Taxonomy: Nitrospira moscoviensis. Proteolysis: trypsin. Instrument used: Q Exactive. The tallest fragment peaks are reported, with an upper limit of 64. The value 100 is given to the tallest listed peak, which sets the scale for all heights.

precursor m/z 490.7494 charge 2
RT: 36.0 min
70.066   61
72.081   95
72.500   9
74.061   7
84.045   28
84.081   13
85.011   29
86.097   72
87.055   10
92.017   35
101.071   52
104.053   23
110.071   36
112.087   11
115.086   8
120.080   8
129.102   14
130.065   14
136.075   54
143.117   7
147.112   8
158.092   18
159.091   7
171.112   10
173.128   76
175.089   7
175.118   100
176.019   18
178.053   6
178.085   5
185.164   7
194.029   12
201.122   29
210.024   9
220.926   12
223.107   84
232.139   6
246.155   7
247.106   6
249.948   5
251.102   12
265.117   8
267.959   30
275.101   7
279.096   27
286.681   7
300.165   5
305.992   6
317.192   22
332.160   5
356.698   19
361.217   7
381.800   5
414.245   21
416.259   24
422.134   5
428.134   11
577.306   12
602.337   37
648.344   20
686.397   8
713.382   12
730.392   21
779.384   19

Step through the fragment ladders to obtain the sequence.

A precursor at m/z 490.7494 with charge 2+ means a neutral mass of 979.484 Da.

Beginning at water plus a proton (19.018), read the y ions from the C-terminus:
y1 175.118: +156.100 = R
y2 246.155: +71.037 = A
y3 317.192: +71.037 = A
y4 416.259: +99.067 = V
y5 602.337: +186.078 = W
y6 730.392: +128.055 = Q
Remainder from the last y ion to MH+: 250.10 = tentatively S + Y, order unknown

Sequence with mass gaps: (250.10 Da)QWVAAR.

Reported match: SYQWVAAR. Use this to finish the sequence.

- SY: calculated 250.095, observed 250.10
Total: 979.488 Da calculated, 979.484 Da from the precursor.

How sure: 99%
Annotation: 72.081: V immonium; 84.045: Q-NH3 immonium; 101.071: Q immonium; 112.087: R-NH3 immonium; 136.075: Y immonium; 158.092: y1-NH3; 159.091: W immonium; 175.118: y1; 223.107: a2; 246.155: y2; 251.102: b2; 300.165: y3-NH3; 317.192: y3; 416.259: y4; 602.337: y5; 730.392: y6